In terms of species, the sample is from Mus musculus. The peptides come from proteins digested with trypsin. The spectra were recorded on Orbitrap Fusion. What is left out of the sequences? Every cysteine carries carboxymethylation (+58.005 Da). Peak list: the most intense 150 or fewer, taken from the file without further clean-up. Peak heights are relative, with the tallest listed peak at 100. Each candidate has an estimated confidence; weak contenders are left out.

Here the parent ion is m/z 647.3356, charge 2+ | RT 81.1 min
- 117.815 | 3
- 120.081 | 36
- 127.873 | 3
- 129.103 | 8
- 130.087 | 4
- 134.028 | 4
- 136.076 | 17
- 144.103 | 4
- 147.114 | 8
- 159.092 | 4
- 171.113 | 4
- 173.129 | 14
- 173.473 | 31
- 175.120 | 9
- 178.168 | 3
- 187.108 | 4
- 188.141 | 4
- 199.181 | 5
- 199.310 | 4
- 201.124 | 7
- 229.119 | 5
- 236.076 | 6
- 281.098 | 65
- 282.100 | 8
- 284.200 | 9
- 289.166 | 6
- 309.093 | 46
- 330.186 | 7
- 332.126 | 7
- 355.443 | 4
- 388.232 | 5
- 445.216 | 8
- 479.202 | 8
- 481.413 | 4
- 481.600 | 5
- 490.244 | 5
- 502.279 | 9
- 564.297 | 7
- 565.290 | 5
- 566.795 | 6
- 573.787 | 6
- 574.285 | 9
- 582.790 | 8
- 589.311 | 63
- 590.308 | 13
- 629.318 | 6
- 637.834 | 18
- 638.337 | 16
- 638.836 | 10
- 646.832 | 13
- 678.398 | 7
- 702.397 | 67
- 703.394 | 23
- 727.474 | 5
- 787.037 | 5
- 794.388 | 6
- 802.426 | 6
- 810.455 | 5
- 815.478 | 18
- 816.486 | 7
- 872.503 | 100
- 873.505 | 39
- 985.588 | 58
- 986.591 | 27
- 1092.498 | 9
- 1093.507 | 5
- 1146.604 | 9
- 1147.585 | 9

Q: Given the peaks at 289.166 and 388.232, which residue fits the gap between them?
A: Gap of 99.066 observed, consistent with residue mass 99.068 for valine (V).

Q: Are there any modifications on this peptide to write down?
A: No reportable modification.

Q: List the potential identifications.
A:
1. FCLGLLSNVNR: 99%

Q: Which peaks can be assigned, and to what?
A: 175.120 -> y1, 289.166 -> y2, 388.232 -> y3, 502.279 -> y4, 589.311 -> y5, 702.397 -> y6, 815.478 -> y7, 872.503 -> y8, 985.588 -> y9, 1146.604 -> y10, 309.093 -> b2, 479.202 -> b4, 565.290 -> y10-17(2+), 281.098 -> a2, 171.113 -> int LG, 173.129 -> int LS-28, 201.124 -> int LS, 284.200 -> int LGL, 445.216 -> int CLGL, 120.081 -> Imm-F, 282.100 -> a2 13C, 703.394 -> y6 13C, 816.486 -> y7 13C, 873.505 -> y8 13C, 986.591 -> y9 13C

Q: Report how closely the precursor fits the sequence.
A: We calculate m/z 647.3346, so the error is +1.5 ppm.

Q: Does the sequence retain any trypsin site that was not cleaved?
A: None present.